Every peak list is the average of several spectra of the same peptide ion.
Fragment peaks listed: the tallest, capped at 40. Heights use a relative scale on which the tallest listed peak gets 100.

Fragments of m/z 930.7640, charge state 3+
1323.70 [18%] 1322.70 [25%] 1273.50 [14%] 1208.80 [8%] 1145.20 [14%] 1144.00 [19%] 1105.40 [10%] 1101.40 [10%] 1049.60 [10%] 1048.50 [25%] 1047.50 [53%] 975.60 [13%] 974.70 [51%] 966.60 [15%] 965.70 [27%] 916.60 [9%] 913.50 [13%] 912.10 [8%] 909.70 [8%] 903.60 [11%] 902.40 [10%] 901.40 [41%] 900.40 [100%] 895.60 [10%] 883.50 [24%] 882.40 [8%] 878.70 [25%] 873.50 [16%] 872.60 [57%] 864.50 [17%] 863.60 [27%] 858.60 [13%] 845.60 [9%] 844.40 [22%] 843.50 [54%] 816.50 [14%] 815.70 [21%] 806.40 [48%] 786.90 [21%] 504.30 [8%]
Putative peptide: NSDVSSAHC(cam)SDLIEDIFGPLEEEVK
Confidence: 90%
Not ruled out: none close
Molecular formula: C118H184N30O46S
Calculated monoisotopic mass: 2789.2702 Da
Share of listed intensity explained: 60%
Backbone bonds with an ion: 8 of 24
Protein: Guanylate-binding protein 2 (Gbp2, Q63663)
Position in protein: 397-421
Residues the ladder does not order: N1-S6, A7-L12, I13-I16, P19-E21, E23-V24
Peak assignments:
504.30 y4
815.70 b15(2+) or y14(2+)
843.50 y7
844.40 y7+i
872.60 b16(2+)
882.40 y8-H2O
883.50 y8-NH3
900.40 y8
901.40 y8+i
974.70 b18(2+)
1047.50 y9
1048.50 y9+i
1101.40 y19(2+)
1144.00 b21(2+)
1208.80 b22(2+)
1273.50 b12
1322.70 b24(2+)

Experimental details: Species sampled: Rattus norvegicus. Fragmented using CID. Fragment masses are of low resolution, good to about 0.5 m/z.